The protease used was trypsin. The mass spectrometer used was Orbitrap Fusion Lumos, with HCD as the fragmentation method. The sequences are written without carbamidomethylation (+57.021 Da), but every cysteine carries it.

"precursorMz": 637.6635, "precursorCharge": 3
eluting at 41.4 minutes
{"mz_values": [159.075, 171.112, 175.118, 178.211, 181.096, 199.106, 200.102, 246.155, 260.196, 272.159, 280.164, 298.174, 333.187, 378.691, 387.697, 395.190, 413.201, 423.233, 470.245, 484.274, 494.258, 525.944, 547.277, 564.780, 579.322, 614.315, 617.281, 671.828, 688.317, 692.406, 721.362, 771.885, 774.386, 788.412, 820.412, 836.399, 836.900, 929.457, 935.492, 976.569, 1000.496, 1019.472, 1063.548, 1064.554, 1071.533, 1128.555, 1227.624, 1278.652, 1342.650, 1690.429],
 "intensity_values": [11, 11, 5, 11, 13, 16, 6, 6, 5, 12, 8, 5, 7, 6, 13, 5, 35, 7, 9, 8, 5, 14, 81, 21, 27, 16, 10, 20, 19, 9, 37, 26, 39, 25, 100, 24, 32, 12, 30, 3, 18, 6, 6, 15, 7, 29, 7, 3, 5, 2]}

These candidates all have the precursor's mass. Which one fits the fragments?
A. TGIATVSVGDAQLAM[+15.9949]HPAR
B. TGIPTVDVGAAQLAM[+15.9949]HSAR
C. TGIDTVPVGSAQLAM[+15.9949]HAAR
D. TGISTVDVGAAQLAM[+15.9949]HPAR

B
The number of matched b and y ions is 6 for A, 20 for B, 10 for C and 6 for D.

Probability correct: 99%
Ions assigned:
b2 159.075
internal GI 171.112
y1 175.118
internal PT-H2O 181.096
internal PT 199.106
internal AQ 200.102
y2 246.155
b3 272.159
internal PTV-H2O 280.164
internal PTV 298.174
y3 333.187
internal PTVD 413.201
y4 470.245
y16(3+) 547.277
y11(2+) 564.780
y12(2+) 614.315
y5 617.281
y13(2+) 671.828
y6 688.317
y14(2+) 721.362
y15(2+) 771.885
y16-CH4SO(2+) 788.412
y16(2+) 820.412
y8 929.457
y9 1000.496
y11-CH4SO 1064.554
y10 1071.533
y11 1128.555
y12 1227.624
y13-CH4SO 1278.652
y13 1342.650
Likely co-fragmented peptide: IHNTLVGIQGGEIAAVYR/3 at m/z 637.69, with b5 579.322, y6 692.406, y9 935.492, y10 1063.548